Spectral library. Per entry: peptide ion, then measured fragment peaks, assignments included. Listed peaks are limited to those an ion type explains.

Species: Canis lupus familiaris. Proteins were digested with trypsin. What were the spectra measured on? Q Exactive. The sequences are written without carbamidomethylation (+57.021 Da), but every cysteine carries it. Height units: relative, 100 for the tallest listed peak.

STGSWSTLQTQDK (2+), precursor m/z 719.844
  1250.587(17.9) <y11>
  920.467(100.0) <y8>
  833.437(39.8) <y7>
  732.386(14.7) <y6>
  619.310(14.0) <y5>
  601.286(12.3) <y5-H2O>
  491.245(44.4) <y4>
  228.098(15.4) <b3-H2O>
  189.086(22.0) <b2>
  171.075(15.5) <b2-H2O>
  159.091(25.1) <immonium W>
  147.113(13.7) <y1>
Reliability: 99%